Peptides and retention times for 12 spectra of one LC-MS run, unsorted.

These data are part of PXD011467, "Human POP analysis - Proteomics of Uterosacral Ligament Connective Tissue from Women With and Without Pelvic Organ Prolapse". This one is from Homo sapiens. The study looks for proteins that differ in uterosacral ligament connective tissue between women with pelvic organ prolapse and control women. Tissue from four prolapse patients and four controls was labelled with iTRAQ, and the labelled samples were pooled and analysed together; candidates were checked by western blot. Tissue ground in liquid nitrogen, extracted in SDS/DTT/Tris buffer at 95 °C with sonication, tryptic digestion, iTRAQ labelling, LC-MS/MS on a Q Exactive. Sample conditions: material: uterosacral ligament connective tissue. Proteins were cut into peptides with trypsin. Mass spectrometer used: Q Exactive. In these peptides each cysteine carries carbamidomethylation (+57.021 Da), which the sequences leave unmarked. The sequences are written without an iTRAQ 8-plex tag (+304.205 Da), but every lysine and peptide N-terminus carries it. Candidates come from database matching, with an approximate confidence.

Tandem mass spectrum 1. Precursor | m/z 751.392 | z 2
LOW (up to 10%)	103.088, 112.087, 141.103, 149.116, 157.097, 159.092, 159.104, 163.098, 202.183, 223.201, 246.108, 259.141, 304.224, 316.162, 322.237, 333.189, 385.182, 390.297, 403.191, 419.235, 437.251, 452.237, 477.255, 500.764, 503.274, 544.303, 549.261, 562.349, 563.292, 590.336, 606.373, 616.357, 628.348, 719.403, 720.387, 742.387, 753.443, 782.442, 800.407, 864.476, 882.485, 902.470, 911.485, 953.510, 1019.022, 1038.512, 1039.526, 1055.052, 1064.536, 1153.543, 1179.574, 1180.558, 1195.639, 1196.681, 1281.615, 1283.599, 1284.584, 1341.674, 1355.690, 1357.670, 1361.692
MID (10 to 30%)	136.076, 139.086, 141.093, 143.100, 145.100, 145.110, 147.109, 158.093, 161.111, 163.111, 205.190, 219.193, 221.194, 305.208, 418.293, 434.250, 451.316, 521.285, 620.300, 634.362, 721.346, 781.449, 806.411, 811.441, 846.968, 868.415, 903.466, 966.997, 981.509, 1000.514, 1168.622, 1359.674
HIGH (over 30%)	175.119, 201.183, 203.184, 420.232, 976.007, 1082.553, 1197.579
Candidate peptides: {"DTLFTAESGTR": 0.99}
Annotated peaks:
m/z 112.09: R-NH3 immonium
m/z 158.09: y1-NH3
m/z 175.12: y1
m/z 246.11: int SGT
m/z 259.14: y2-NH3
m/z 316.16: y3-NH3
m/z 333.19: y3
m/z 403.19: y4-NH3
m/z 420.23: b1
m/z 503.27: b2-H2O
m/z 521.29: b2
m/z 549.26: y5
m/z 606.37: a3
m/z 616.36: b3-H2O
m/z 620.30: y6
m/z 634.36: b3
m/z 721.35: y7
m/z 742.39: p-H2O 2+
m/z 753.44: a4
m/z 781.45: b4
m/z 864.48: b5-H2O
m/z 868.42: y8
m/z 882.49: b5
m/z 953.51: b6
m/z 981.51: y9
m/z 1064.54: b7-H2O
m/z 1082.55: b7
tR = 36.0 min

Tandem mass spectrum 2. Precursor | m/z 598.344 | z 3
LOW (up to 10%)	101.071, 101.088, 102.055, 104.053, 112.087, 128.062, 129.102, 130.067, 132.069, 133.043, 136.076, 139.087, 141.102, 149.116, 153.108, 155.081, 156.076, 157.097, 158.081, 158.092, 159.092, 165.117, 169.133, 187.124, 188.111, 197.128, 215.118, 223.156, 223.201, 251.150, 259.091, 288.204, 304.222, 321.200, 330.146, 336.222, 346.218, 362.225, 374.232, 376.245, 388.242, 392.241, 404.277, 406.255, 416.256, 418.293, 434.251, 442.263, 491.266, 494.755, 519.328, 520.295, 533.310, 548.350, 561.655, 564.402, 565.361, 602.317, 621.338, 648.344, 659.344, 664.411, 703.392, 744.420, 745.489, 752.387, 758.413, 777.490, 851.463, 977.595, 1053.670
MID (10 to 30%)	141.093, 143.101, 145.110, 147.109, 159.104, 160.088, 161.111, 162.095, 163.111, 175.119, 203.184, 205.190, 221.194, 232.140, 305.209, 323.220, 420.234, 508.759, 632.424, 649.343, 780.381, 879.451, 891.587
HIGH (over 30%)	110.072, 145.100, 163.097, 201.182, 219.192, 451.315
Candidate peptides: {"SQEMVHLVNK": 0.99}
Annotated peaks:
m/z 101.07: Q immonium
m/z 102.06: E immonium
m/z 104.05: M immonium
m/z 110.07: H immonium
m/z 305.21: tag ion
m/z 392.24: b1
m/z 451.32: y1
m/z 508.76: b6 2+
m/z 520.30: b2
m/z 565.36: y2
m/z 621.34: a3
m/z 649.34: b3
m/z 752.39: a4
m/z 780.38: b4
m/z 879.45: b5
tR = 37.6 min

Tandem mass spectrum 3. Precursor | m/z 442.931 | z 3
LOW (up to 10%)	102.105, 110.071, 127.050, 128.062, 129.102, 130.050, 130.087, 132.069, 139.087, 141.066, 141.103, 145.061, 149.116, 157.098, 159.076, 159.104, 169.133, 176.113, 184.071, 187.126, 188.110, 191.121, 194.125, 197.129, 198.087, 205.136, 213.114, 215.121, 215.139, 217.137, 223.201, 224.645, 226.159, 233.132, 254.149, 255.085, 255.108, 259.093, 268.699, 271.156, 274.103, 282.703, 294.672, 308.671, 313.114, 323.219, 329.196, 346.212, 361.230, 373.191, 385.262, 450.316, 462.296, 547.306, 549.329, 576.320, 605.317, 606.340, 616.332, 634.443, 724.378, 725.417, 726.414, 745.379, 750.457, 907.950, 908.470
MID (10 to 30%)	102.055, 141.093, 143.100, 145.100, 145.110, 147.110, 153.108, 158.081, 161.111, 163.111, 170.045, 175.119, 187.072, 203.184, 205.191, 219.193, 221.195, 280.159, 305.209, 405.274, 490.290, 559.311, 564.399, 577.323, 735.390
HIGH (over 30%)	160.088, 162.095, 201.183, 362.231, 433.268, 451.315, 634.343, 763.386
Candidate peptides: {"GAGSGELK": 0.99}
Annotated peaks:
m/z 102.06: E immonium
m/z 226.16: y1 2+
m/z 274.10: int SGE
m/z 282.70: y2 2+
m/z 305.21: tag ion
m/z 362.23: b1
m/z 405.27: a2
m/z 433.27: b2
m/z 451.32: y1
m/z 462.30: a3
m/z 490.29: b3
m/z 549.33: a4
m/z 559.31: b4-H2O
m/z 564.40: y2
m/z 577.32: b4
m/z 616.33: b5-H2O
m/z 634.34: b5
m/z 735.39: a6
m/z 745.38: b6-H2O
m/z 750.46: y4
m/z 763.39: b6
tR = 20.6 min

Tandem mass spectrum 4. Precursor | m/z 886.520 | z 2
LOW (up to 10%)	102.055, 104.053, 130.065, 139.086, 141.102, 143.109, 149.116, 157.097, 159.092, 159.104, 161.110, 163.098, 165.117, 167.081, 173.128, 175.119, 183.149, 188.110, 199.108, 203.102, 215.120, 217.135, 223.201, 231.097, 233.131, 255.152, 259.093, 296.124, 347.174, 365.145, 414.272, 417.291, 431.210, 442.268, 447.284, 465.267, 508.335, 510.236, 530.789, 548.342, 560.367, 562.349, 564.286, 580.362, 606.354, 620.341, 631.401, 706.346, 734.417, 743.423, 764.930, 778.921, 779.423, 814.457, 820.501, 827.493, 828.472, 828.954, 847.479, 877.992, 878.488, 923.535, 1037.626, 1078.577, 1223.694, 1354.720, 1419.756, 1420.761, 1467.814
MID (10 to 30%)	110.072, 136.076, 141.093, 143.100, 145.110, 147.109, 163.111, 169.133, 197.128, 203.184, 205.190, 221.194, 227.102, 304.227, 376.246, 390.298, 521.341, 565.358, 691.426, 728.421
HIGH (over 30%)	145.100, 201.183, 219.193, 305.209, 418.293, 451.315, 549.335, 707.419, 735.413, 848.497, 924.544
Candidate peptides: {"LMWIPVYGGK": 0.99}
Annotated peaks:
m/z 104.05: M immonium
m/z 136.08: Y immonium
m/z 159.09: W immonium
m/z 169.13: int PV-CO
m/z 197.13: int PV
m/z 305.21: tag ion
m/z 390.30: a1
m/z 418.29: b1
m/z 431.21: int MWI
m/z 451.32: y1
m/z 508.34: y2
m/z 521.34: a2
m/z 549.34: b2
m/z 565.36: y3
m/z 707.42: a3
m/z 728.42: y4
m/z 735.41: b3
m/z 820.50: a4
m/z 827.49: y5
m/z 848.50: b4
m/z 924.54: y6
m/z 1037.63: y7
m/z 1223.69: y8
tR = 70.9 min

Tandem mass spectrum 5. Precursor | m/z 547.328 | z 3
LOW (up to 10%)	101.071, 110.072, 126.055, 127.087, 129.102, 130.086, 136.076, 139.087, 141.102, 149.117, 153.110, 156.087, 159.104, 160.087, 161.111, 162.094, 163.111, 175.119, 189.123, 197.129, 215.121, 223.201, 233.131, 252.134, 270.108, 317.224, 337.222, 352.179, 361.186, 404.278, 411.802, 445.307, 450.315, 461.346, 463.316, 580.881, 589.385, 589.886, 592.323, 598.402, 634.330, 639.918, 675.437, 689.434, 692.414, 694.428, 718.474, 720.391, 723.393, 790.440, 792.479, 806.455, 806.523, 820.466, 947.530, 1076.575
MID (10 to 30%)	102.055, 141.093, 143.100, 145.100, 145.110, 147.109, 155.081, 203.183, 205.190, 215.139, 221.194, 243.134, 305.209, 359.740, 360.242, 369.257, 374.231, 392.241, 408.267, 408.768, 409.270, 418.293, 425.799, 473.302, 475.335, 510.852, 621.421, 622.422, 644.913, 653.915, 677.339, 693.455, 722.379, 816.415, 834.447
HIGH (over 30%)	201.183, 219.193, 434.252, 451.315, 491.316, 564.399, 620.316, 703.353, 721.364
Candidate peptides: {"EGETIIELK": 0.99}
Annotated peaks:
m/z 102.06: E immonium
m/z 305.21: tag ion
m/z 434.25: b1
m/z 451.32: y1
m/z 564.40: y2
m/z 592.32: a3
m/z 620.32: b3
m/z 675.44: y3-H2O
m/z 703.35: b4-H2O
m/z 721.36: b4
m/z 806.46: a5
m/z 806.52: y4
m/z 834.45: b5
m/z 947.53: b6
m/z 1076.58: b7
tR = 43.5 min

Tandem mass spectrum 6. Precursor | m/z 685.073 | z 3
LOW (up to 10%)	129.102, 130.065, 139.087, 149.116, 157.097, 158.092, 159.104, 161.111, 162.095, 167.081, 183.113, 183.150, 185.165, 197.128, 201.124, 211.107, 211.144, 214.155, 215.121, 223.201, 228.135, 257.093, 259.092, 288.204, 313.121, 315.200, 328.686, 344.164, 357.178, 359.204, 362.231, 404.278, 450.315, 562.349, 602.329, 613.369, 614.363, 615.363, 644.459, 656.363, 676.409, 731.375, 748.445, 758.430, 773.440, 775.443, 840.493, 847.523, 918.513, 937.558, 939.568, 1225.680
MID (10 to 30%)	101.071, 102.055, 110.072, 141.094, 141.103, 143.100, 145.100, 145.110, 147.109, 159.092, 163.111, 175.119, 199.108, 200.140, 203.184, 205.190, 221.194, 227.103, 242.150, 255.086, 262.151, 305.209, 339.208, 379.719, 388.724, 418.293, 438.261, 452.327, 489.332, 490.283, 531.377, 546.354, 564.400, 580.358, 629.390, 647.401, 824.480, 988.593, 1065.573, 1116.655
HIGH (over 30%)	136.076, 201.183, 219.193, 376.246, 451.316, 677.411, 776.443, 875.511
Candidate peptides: {"ALGTEVIQLFPEK": 0.99}
Annotated peaks:
m/z 101.07: Q immonium
m/z 102.06: E immonium
m/z 305.21: tag ion
m/z 339.21: y3 2+
m/z 376.25: b1
m/z 451.32: y1
m/z 489.33: b2
m/z 546.35: b3
m/z 562.35: y2-H2O
m/z 580.36: y2
m/z 629.39: b4-H2O
m/z 647.40: b4
m/z 677.41: y3
m/z 748.45: a5
m/z 758.43: b5-H2O
m/z 776.44: b5
m/z 824.48: y4
m/z 875.51: b6
m/z 937.56: y5
m/z 988.59: b7
m/z 1116.66: b8
tR = 67.4 min

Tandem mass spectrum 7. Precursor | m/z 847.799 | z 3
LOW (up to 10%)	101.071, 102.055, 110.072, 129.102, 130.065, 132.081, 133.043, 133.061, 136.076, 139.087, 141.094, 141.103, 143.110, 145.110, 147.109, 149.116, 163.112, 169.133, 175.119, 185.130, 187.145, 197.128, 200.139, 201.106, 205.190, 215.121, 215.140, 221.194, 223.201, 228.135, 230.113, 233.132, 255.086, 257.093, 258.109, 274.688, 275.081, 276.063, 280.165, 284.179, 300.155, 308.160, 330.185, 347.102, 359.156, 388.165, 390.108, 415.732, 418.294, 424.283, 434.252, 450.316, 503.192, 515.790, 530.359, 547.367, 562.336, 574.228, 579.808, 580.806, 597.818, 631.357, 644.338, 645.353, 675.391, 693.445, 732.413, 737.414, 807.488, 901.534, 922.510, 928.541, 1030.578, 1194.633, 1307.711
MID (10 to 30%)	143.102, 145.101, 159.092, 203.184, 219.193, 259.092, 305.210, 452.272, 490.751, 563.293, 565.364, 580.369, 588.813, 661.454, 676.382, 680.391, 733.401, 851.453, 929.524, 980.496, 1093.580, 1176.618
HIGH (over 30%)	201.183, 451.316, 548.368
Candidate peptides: {"FLDGNELTLADCNLLPK": 0.99}
Annotated peaks:
m/z 102.06: E immonium
m/z 133.04: C(cam) immonium
m/z 274.69: y2 2+
m/z 300.16: int LAD
m/z 305.21: tag ion
m/z 347.10: int ADC
m/z 388.17: int CNL
m/z 390.11: int DCN
m/z 424.28: a1
m/z 451.32: y1
m/z 503.19: int DCNL
m/z 530.36: y2-H2O
m/z 548.37: y2
m/z 565.36: b2
m/z 661.45: y3
m/z 680.39: b3
m/z 737.41: b4
m/z 851.45: b5
m/z 980.50: b6
m/z 1093.58: b7
m/z 1176.62: b8-H2O
m/z 1194.63: b8
m/z 1307.71: b9
Probably mixed in: EQLGPVTQEFWDNLEK (3+), giving b3 675.39, y3 693.45, b4 732.41, y4 807.49, y5 922.51, b6 928.54
tR = 73.0 min

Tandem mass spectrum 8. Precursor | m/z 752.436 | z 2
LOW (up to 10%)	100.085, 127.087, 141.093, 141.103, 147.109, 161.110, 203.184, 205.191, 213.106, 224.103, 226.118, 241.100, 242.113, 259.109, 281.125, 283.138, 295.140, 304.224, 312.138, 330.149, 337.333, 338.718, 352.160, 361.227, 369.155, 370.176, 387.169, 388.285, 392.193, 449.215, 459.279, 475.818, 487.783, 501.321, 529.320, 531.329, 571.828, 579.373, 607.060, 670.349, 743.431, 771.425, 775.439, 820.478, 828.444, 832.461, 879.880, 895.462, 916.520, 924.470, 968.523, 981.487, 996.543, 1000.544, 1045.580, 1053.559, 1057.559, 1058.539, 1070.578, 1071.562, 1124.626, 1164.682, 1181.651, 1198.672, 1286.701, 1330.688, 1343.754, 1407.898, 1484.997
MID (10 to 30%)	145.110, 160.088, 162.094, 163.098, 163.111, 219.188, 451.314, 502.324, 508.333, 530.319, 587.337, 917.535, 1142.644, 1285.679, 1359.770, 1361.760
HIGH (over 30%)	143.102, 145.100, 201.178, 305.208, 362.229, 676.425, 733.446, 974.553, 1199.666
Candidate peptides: {"GPAGPSGPAGK": 0.99}
Annotated peaks:
m/z 224.10: int GPS-H2O
m/z 226.12: int PAG
m/z 242.11: int GPS
m/z 283.14: int GPAG
m/z 362.23: b1
m/z 451.31: y1
m/z 459.28: b2
m/z 487.78: y8 2+
m/z 502.32: a3
m/z 508.33: y2
m/z 530.32: b3
m/z 571.83: y10 2+
m/z 579.37: y3
m/z 587.34: b4
m/z 676.43: y4
m/z 733.45: y5
m/z 743.43: p-H2O 2+
m/z 771.43: b6
m/z 820.48: y6
m/z 828.44: b7
m/z 917.54: y7
m/z 974.55: y8
m/z 996.54: b9
m/z 1045.58: y9
m/z 1053.56: b10
m/z 1124.63: y10-H2O
m/z 1142.64: y10
tR = 17.6 min

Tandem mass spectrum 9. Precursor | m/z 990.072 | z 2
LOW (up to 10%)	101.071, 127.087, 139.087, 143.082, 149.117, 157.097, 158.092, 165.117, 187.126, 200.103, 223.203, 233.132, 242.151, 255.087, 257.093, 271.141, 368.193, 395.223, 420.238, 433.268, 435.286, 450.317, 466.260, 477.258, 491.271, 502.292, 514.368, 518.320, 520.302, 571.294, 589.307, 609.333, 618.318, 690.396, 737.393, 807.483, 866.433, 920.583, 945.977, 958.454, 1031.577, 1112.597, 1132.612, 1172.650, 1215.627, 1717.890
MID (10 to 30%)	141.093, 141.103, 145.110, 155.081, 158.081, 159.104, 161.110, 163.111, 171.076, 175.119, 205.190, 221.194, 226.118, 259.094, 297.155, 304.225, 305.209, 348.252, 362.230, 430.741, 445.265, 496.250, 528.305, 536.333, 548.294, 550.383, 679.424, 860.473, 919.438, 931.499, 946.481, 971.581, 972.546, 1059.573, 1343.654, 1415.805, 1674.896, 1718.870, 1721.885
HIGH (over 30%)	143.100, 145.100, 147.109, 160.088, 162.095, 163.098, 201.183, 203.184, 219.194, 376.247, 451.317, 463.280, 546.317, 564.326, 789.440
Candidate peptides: {"ASTPGAAAQIQEVK": 0.99}
Annotated peaks:
m/z 101.07: Q immonium
m/z 200.10: int GAA
m/z 226.12: int PGA
m/z 271.14: int AAQ
m/z 297.16: int PGAA
m/z 305.21: tag ion
m/z 348.25: a1
m/z 368.19: int PGAAA
m/z 376.25: b1
m/z 435.29: a2
m/z 445.27: b2-H2O
m/z 451.32: y1
m/z 463.28: b2
m/z 496.25: int PGAAAQ
m/z 536.33: a3
m/z 546.32: b3-H2O
m/z 550.38: y2
m/z 564.33: b3
m/z 679.42: y3
m/z 789.44: b6
m/z 807.48: y4
m/z 860.47: b7
m/z 1031.58: a9
m/z 1059.57: b9
m/z 1172.65: b10
m/z 1415.81: y11
tR = 35.1 min

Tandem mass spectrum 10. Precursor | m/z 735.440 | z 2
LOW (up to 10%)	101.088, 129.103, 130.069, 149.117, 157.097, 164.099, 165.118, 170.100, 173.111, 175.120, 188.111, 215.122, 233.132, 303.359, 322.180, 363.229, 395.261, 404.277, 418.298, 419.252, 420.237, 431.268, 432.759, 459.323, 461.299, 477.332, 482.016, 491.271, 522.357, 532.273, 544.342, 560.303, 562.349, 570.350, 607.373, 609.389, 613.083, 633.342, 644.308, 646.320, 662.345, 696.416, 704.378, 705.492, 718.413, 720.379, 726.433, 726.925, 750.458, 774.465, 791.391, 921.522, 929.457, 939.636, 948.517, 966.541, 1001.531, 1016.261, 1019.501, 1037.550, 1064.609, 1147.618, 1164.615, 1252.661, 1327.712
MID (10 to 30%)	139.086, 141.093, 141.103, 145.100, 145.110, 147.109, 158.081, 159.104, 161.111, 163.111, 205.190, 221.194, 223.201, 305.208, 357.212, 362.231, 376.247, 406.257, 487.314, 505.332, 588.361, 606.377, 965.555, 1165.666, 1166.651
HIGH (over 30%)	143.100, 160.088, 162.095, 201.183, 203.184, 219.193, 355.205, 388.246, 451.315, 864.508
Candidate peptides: {"TVTPASSAK": 0.99}
Annotated peaks:
m/z 406.26: b1
m/z 432.76: y6 2+
m/z 451.32: y1
m/z 477.33: a2
m/z 487.31: b2-H2O
m/z 505.33: b2
m/z 522.36: y2
m/z 588.36: b3-H2O
m/z 606.38: b3
m/z 609.39: y3
m/z 696.42: y4
m/z 726.43: p-H2O 2+
m/z 726.93: p-NH3 2+
m/z 774.47: b5
m/z 864.51: y6
m/z 948.52: b7
m/z 965.56: y7
m/z 1064.61: y8
tR = 17.6 min

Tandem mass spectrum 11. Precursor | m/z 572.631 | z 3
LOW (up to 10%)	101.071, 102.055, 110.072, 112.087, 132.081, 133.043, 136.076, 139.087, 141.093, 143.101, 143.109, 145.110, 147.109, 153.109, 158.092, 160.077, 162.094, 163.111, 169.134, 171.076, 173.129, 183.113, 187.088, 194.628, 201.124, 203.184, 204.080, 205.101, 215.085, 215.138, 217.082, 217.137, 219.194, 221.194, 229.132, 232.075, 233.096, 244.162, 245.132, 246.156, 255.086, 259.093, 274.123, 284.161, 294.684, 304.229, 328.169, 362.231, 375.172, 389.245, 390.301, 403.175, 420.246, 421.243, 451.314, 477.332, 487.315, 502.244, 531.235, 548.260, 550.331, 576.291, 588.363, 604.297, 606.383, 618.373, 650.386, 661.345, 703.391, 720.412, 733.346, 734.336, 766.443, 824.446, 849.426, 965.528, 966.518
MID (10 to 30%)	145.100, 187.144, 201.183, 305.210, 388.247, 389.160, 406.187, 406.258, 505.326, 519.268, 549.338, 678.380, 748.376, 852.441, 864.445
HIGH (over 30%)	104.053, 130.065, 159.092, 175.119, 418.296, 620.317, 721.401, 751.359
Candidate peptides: {"TVTDMLMTICAR": 0.99}
Annotated peaks:
m/z 104.05: M immonium
m/z 112.09: R-NH3 immonium
m/z 133.04: C(cam) immonium
m/z 158.09: y1-NH3
m/z 173.13: int VT-CO
m/z 175.12: y1
m/z 183.11: int VT-H2O
m/z 187.14: int TI-CO
m/z 201.12: int VT
m/z 204.08: int CA-CO
m/z 205.10: int MT-CO
m/z 215.09: int MT-H2O
m/z 215.14: int TI
m/z 217.08: int TD
m/z 217.14: int ML-CO
m/z 229.13: y2-NH3
m/z 232.08: int CA
m/z 233.10: int MT
m/z 245.13: int ML
m/z 246.16: y2
m/z 274.12: int IC
m/z 305.21: tag ion
m/z 375.17: int TIC
m/z 389.16: y3-NH3
m/z 406.19: y3
m/z 406.26: b1
m/z 477.33: a2
m/z 487.32: b2-H2O
m/z 502.24: y4-NH3
m/z 505.33: b2
m/z 519.27: y4
m/z 588.36: b3-H2O
m/z 606.38: b3
m/z 620.32: y5
m/z 703.39: b4-H2O
m/z 721.40: b4
m/z 733.35: y6-H2O
m/z 734.34: y6-NH3
m/z 751.36: y6
m/z 824.45: a5
m/z 852.44: b5
m/z 864.45: y7
m/z 965.53: b6
tR = 66.4 min

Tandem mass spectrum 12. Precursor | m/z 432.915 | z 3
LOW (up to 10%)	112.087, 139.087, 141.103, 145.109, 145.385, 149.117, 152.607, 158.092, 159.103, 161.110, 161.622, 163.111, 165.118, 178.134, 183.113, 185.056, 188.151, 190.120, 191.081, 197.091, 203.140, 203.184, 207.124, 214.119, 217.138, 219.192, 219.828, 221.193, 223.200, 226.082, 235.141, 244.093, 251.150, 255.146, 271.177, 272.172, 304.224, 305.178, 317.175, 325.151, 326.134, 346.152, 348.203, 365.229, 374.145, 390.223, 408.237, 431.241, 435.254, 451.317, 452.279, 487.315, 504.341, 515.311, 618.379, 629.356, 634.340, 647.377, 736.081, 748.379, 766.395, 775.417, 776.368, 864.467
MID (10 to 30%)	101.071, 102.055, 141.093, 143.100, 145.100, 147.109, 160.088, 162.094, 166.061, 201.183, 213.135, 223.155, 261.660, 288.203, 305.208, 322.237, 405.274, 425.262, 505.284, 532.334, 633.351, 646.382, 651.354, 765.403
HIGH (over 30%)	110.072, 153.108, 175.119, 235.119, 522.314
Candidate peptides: {"QVNEPHIR": 0.99}
Annotated peaks:
m/z 101.07: Q immonium
m/z 102.06: E immonium
m/z 110.07: H immonium
m/z 112.09: R-NH3 immonium
m/z 158.09: y1-NH3
m/z 175.12: y1
m/z 207.12: int PH-CO
m/z 213.14: y3 2+
m/z 214.12: int VN
m/z 223.16: int HI-CO
m/z 226.08: int NE-H2O
m/z 235.12: int PH
m/z 244.09: int NE
m/z 251.15: int HI
m/z 261.66: y4 2+
m/z 271.18: y2-NH3
m/z 288.20: y2
m/z 317.18: y5-H2O 2+
m/z 348.20: int PHI
m/z 405.27: a1
m/z 408.24: y3-NH3
m/z 425.26: y3
m/z 504.34: a2
m/z 505.28: y4-NH3
m/z 515.31: b2-NH3
m/z 522.31: y4
m/z 532.33: b2
m/z 629.36: b3-NH3
m/z 633.35: y5-H2O
m/z 646.38: b3
m/z 651.35: y5
m/z 748.38: y6-NH3
m/z 765.40: y6
m/z 775.42: b4
m/z 864.47: y7
tR = 19.3 min